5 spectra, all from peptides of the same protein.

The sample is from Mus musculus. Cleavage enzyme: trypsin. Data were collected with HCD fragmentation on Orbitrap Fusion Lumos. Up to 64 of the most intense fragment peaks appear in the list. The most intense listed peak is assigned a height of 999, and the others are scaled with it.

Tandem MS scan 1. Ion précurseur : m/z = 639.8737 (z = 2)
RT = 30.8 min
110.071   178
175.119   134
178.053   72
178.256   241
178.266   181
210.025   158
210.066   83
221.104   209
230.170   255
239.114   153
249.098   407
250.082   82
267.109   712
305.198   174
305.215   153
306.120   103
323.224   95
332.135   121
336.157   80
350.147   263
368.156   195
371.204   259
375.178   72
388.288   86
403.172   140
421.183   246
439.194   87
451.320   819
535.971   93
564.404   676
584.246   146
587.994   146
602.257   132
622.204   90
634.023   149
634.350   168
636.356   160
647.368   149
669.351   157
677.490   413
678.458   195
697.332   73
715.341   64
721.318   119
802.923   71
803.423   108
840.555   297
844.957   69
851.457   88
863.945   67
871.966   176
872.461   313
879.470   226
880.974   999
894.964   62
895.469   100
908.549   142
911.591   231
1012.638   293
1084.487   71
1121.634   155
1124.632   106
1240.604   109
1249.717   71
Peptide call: EHTAYLIK[TMTpro]
How sure: near certain
Fragment assignments: 451.32: y1 | 564.40: y2 | 677.49: y3 | 840.56: y4 | 911.59: y5 | 1012.64: y6 | 267.11: b2 | 368.16: b3 | 439.19: b4 | 602.26: b5 | 715.34: b6 | 249.10: b2-H2O | 350.15: b3-H2O | 421.18: b4-H2O | 584.25: b5-H2O | 697.33: b6-H2O | 239.11: a2 | 336.16: internal TAY | 110.07: H immonium | 305.22: tag ion

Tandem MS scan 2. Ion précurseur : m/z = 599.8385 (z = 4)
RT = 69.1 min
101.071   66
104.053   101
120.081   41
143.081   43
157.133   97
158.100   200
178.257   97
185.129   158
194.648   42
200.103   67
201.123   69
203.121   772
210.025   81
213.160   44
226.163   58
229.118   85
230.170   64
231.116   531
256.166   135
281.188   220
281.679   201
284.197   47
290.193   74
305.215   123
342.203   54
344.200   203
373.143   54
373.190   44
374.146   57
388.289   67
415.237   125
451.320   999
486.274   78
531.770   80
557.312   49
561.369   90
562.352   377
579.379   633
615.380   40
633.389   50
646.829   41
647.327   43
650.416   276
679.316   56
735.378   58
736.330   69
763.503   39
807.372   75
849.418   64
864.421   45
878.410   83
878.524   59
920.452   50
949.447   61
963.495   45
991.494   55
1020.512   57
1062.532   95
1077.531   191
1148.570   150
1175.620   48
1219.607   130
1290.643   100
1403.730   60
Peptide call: MVLAAAGGVEHQQLLDLAQK[TMTpro]
How sure: near certain
Fragment assignments: 451.32: y1 | 226.16: y1++ | 579.38: y2 | 290.19: y2++ | 650.42: y3 | 763.50: y4 | 878.52: y5 | 231.12: b2 | 344.20: b3 | 415.24: b4 | 486.27: b5 | 557.31: b6 | 646.83: b13++ | 561.37: y2-H2O | 562.35: y2-NH3 | 281.68: y2-NH3++ | 633.39: y3-NH3 | 203.12: a2 | 143.08: internal AA | 157.13: internal LA-CO | 185.13: internal LA | 200.10: internal AQ | 201.12: internal VE-CO | 213.16: internal VL | 229.12: internal VE | 256.17: internal LAA | 284.20: internal VLA | 342.20: internal LLD | 101.07: Q immonium | 104.05: M immonium | 305.22: tag ion | 647.33: b13++ iso1

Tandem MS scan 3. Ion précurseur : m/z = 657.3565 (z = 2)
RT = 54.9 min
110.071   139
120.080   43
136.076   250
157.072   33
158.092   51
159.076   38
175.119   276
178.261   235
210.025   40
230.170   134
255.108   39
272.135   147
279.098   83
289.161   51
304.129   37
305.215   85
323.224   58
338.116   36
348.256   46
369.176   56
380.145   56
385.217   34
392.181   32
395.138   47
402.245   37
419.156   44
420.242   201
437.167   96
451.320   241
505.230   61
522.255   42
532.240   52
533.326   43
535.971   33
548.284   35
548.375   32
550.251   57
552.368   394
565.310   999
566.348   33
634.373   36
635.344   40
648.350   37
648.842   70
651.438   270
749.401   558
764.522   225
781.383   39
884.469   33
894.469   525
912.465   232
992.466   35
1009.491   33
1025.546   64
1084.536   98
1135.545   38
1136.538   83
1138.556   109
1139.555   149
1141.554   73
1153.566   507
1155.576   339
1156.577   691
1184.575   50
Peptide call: [TMTpro]-DLTDYLNR
How sure: near certain
Fragment assignments: 175.12: y1 | 289.16: y2 | 402.25: y3 | 565.31: y4 | 781.38: y6 | 894.47: y7 | 420.24: b1 | 533.33: b2 | 634.37: b3 | 749.40: b4 | 912.47: b5 | 1025.55: b6 | 158.09: y1-NH3 | 272.14: y2-NH3 | 385.22: y3-NH3 | 548.28: y4-NH3 | 884.47: a5 | 648.35: prec-H2O++ | 648.84: prec-NH3++ | 279.10: internal DY | 380.15: internal TDY | 392.18: internal DYL | 136.08: Y immonium | 305.22: tag ion

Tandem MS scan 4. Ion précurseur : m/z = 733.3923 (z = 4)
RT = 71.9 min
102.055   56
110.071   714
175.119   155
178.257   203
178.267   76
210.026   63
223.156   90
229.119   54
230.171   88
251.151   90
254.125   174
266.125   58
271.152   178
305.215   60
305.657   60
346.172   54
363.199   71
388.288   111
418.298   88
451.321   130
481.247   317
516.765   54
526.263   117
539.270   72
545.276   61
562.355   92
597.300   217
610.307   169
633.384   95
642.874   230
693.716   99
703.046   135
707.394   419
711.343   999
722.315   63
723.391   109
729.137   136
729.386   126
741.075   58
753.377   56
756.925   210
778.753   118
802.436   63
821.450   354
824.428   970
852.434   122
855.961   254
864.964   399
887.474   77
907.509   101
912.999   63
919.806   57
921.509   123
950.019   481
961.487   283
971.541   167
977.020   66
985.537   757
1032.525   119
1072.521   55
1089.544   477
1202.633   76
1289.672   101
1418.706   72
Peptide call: NRPGNALEK[TMTpro]EVESIGAHLNAYSTR
How sure: near certain
Fragment assignments: 175.12: y1 | 363.20: y3 | 526.26: y4 | 597.30: y5 | 711.34: y6 | 824.43: y7 | 961.49: y8 | 481.25: y8++ | 1032.53: y9 | 516.77: y9++ | 1089.54: y10 | 545.28: y10++ | 1202.63: y11 | 1289.67: y12 | 1418.71: y13 | 693.72: y16+++ | 887.47: y22+++ | 271.15: b2 | 539.27: b5 | 610.31: b6 | 305.66: b6++ | 723.39: b7 | 852.43: b8 | 642.87: b9++ | 707.39: b10++ | 756.93: b11++ | 821.45: b12++ | 864.96: b13++ | 921.51: b14++ | 950.02: b15++ | 985.54: b16++ | 703.05: b17+++ | 778.75: b19+++ | 802.44: b20+++ | 346.17: y3-NH3 | 1072.52: y10-NH3 | 254.13: b2-NH3 | 855.96: b13-H2O++ | 913.00: b14-NH3++ | 977.02: b16-NH3++ | 729.14: prec-NH3++++ | 223.16: internal HL-CO | 229.12: internal EV | 251.15: internal HL | 266.13: internal GAH | 562.36: internal EK[TMTpro] | 102.06: E immonium | 110.07: H immonium | 305.22: tag ion | 729.39: prec-NH3++++ iso1

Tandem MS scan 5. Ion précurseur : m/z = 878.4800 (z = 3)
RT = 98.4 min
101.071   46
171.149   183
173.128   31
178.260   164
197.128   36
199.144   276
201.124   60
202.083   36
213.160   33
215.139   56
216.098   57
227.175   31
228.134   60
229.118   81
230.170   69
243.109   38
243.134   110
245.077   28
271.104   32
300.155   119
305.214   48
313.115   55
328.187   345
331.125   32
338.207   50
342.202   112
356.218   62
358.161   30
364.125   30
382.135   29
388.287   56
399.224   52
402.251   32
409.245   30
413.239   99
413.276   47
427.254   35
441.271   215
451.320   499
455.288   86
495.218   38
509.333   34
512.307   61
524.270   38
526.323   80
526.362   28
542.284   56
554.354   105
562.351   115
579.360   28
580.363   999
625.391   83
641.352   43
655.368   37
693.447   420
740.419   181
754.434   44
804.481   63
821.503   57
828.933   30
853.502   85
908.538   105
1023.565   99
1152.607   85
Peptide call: VVELLADIVQNSSLEDSQIEK[TMTpro]
How sure: near certain
Fragment assignments: 451.32: y1 | 580.36: y2 | 693.45: y3 | 821.50: y4 | 908.54: y5 | 1023.57: y6 | 1152.61: y7 | 199.14: b2 | 328.19: b3 | 441.27: b4 | 554.35: b5 | 625.39: b6 | 740.42: b7 | 853.50: b8 | 562.35: y2-H2O | 804.48: y4-NH3 | 402.25: y4-H2O++ | 171.15: a2 | 413.28: a4 | 526.36: a5 | 173.13: internal SL-CO | 201.12: internal SL | 202.08: internal NS | 213.16: internal IV | 215.14: internal EL-CO | 216.10: internal SQ | 227.18: internal LL | 228.13: internal VQ | 229.12: internal VE | 243.11: internal QN | 243.13: internal EL | 245.08: internal ED | 300.16: internal LAD | 313.12: internal DSQ-H2O | 331.13: internal DSQ | 338.21: internal ELL-H2O | 342.20: internal VEL | 356.22: internal ELL | 358.16: internal LED | 399.22: internal ADIV | 413.24: internal LLAD | 427.25: internal ELLA | 455.29: internal VELL | 101.07: Q immonium | 305.21: tag ion

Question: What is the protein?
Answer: Cytochrome b-c1 complex subunit 1, mitochondrial (Uqcrc1, Q9CZ13).

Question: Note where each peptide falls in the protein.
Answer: NRPGNALEKEVESIGAHLNAYSTR (103-126), EHTAYLIK (127-134), VVELLADIVQNSSLEDSQIEK (143-163), DLTDYLNR (215-222), MVLAAAGGVEHQQLLDLAQK (229-248).

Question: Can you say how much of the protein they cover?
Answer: 81 of 480 residues, which is 17%.